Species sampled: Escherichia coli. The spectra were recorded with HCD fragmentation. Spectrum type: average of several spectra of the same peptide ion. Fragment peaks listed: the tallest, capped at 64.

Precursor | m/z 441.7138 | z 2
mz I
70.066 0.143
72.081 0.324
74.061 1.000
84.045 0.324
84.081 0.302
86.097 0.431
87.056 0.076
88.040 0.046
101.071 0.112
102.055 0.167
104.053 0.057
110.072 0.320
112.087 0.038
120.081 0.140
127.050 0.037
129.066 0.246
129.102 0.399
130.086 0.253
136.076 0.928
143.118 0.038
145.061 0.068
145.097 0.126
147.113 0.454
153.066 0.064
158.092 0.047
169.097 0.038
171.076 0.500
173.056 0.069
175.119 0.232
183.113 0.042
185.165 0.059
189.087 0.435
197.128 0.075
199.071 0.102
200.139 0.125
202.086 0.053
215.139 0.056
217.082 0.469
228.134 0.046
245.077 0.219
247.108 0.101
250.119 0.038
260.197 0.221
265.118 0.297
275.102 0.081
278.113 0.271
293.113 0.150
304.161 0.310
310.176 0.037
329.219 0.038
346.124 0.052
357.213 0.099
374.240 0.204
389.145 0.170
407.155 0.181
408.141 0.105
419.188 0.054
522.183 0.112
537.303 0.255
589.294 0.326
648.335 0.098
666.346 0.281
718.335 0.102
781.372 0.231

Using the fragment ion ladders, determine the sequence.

With a charge of 2+, the precursor at m/z 441.7138 amounts to 881.413 Da as a neutral molecule.

y ions, from the C-terminus, starting at water plus a proton (19.018):
y1 147.113: +128.095 = K
y2 260.197: +113.084 = L/I
y3 374.240: +114.043 = N
y4 537.303: +163.063 = Y
y5 666.346: +129.043 = E
y6 781.372: +115.026 = D
How far from the last y ion to MH+? 101.05 = T

b series | from N-terminus | start H+ (1.007):
b2 217.082: +216.075 = a gap (could be C + L/I, or D + T, or E + S, in either order)
b3 346.124: +129.042 = E

Matched to TDEYNIK, 881.413 Da calc. Note that the steps do not separate L from I.

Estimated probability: 99%
Peak annotations: {"a1": 74.061, "immonium Y": 136.076, "b2": 217.082, "y1": 147.113, "a2": 189.087, "immonium L/I": 86.097, "y1-H2O": 129.102, "immonium E-H2O": 84.045, "immonium K-NH3": 84.081, "internal-EY-CO": 265.118, "y5": 666.346, "internal-YN": 278.113, "y4": 537.303, "y1-NH3": 130.086, "y6": 781.372, "y2": 260.197, "internal-DE": 245.077, "y3": 374.240, "internal-EYN": 407.155, "internal-EYN-H2O": 389.145, "immonium E": 102.055, "internal-EY": 293.113, "internal-NI-CO": 200.139, "internal-DEYN": 522.183, "internal-DEY": 408.141, "b2-H2O": 199.071, "y3-NH3": 357.213, "y5-H2O": 648.335, "internal-EY-H2O": 275.102, "immonium N": 87.056, "b3": 346.124, "internal-NI": 228.134, "immonium D": 88.040, "internal-YN-CO": 250.119}